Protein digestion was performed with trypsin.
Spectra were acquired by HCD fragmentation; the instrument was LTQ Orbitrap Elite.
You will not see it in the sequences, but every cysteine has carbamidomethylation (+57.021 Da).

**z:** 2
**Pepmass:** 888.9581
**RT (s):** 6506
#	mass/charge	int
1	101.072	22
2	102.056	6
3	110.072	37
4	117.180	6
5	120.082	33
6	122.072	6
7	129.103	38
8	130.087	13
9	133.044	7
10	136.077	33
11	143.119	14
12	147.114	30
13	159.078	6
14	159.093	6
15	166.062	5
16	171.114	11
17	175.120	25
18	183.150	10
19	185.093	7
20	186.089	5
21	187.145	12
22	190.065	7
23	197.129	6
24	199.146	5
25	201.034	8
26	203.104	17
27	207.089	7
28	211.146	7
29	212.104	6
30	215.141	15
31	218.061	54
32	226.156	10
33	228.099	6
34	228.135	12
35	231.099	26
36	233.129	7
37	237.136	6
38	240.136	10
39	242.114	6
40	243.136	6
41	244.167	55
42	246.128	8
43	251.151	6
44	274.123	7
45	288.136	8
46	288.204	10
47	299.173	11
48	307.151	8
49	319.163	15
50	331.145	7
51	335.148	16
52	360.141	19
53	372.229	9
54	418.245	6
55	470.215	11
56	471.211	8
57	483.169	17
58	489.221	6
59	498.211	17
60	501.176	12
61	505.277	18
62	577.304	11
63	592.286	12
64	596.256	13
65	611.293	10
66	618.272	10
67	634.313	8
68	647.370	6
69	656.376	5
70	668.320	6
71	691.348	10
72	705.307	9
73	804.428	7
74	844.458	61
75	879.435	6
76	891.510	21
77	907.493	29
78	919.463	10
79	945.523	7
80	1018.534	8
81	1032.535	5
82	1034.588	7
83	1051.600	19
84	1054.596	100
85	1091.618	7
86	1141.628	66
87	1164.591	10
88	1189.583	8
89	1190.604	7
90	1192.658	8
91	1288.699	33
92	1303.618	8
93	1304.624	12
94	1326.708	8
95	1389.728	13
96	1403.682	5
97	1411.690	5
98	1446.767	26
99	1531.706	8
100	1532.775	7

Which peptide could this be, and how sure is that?
GCIGTFSPLPIESGVSR
Confidence: 99%
Alternative assignments: none

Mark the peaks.
175.120 → y1
418.245 → y4
505.277 → y5
634.313 → y6
844.458 → y8
1054.596 → y10
1141.628 → y11
1288.699 → y12
1446.767 → y14
218.061 → b2
331.145 → b3
489.221 → b5
618.272 → b6-H2O
705.307 → b7-H2O
190.065 → a2
102.056 → imm. E
120.082 → imm. F
133.044 → imm. C(cam)
Looks chimeric with: TEELNGNVDIVCIGDK (2+), giving y1 147.114, b2 231.099, y3 319.163, b3 360.141, y6 691.348, y8 919.463, y9 1018.534